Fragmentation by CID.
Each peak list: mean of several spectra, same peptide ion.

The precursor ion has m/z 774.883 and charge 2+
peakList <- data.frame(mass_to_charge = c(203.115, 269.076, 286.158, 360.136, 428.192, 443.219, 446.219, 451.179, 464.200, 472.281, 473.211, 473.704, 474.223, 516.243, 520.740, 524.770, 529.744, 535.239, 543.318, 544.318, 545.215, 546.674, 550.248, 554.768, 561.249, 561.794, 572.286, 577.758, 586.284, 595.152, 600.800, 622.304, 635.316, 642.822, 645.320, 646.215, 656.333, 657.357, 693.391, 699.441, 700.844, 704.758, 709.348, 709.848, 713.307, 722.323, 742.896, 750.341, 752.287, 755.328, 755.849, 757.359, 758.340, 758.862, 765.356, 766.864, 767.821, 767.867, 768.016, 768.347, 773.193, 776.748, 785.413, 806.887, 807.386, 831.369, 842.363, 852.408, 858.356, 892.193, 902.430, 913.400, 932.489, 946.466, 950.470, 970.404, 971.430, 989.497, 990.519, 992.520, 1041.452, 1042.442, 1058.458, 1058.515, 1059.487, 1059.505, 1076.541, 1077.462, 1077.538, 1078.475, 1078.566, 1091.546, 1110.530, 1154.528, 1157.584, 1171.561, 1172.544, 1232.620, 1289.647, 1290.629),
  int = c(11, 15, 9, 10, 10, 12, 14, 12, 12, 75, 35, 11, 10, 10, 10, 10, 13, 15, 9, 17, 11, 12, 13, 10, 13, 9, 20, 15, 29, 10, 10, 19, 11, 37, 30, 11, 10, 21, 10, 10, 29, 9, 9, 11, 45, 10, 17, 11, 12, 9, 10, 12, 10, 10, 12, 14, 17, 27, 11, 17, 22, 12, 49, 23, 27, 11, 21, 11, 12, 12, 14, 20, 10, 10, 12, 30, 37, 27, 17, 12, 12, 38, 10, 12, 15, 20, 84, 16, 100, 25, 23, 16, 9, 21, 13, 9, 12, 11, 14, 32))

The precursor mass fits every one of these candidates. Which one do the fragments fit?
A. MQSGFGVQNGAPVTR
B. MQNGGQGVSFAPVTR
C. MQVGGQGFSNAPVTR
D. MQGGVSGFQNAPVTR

Option D.

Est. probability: 0.99
Explained peaks:
- y4, 472.28
- b5, 473.21
- y5, 543.32
- y13 2+, 645.32
- y6, 657.36
- y14-NH3 2+, 700.84
- y14 2+, 709.35
- y14 2+ iso1, 709.85
- y7, 785.41
- y8, 932.49
- y9, 989.50
- y10-H2O, 1058.52
- y10-NH3, 1059.51
- y10, 1076.54
- b11, 1077.46
- y10 iso1, 1077.54
- y11-H2O, 1157.58
- y12, 1232.62
- y13, 1289.65